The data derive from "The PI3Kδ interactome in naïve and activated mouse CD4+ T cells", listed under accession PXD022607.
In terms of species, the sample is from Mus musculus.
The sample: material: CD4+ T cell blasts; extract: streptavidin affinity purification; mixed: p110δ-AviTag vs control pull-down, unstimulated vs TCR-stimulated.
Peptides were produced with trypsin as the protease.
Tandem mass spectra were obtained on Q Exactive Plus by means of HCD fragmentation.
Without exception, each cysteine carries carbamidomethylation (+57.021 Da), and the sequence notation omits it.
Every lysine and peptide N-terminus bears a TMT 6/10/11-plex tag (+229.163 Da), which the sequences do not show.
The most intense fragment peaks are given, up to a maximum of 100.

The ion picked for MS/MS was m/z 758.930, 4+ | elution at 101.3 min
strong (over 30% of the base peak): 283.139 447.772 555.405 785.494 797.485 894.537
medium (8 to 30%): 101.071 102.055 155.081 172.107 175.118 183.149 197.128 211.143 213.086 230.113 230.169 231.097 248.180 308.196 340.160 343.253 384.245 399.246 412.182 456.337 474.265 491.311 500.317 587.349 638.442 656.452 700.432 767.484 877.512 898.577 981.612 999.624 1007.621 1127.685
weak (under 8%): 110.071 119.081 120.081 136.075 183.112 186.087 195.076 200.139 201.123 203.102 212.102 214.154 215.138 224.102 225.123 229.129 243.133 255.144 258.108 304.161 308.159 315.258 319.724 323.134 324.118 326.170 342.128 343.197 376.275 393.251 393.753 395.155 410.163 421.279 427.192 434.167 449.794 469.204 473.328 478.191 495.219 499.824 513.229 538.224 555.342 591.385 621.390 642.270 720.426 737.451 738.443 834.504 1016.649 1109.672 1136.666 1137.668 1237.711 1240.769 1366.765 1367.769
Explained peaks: 175.118 y1 +R; 304.161 y2 +E; 474.265 y4 +GL; 587.349 y5 +L; 700.432 y6 +L; 797.485 y7 +P; 399.246 y7^2; 894.537 y8 +P; 447.772 y8^2; 1007.621 y9 +L; 1136.666 y10 +E; 1237.711 y11 +T; 1366.765 y12 +E; 343.253 b1 +L; 456.337 b2 +L; 555.405 b3 +V; 656.452 b4 +T; 785.494 b5 +E; 898.577 b6 +L; 999.624 b7 +T; 1127.685 b8 +Q; 1240.769 b9 +L; 877.512 y8-NH3; 638.442 b4-H2O; 767.484 b5-H2O; 981.612 b7-H2O; 1109.672 b8-H2O; 315.258 a1; 155.081 int(GP); 183.112 int(VT-H2O); 183.149 int(LP-CO); 186.087 int(GQ); 197.128 int(LT-H2O); 201.123 int(VT); 203.102 int(TE-CO); 211.143 int(LP); 212.102 int(GPG); 213.086 int(TE-H2O); 215.138 int(LT); 225.123 int(EL-H2O); 230.113 int(TQ); 231.097 int(TE); 243.133 int(EL); 258.108 int(QE); 283.139 int(PGQ); 308.196 int(LPP); 340.160 int(GPGQ); 343.197 int(LTQ); 412.182 int(PGQE); 421.279 int(LPPL); 513.229 int(PGQET); 591.385 int(PPLLGL); 642.270 int(PGQETE); 101.071 immonium Q; 102.055 immonium E; 230.169 whole tag; 1367.769 y12 M+1
ID: LLVTELTQLSGPGQETELPPLLGLER
How sure: almost certain, 99%
Chemical formula: C133[13C]4H231N32[15N]O43; Monoisotopic mass: 3031.7008 Da; Explained intensity: 77%; Bonds covered: 20 of 25; Protein match: HAUS augmin-like complex subunit 4 (Haus4, Q8BFT2); Taxon: Mus musculus; Precursor neutral mass: 3031.691 Da; Order taken from the database: S10-Q14, G23-L24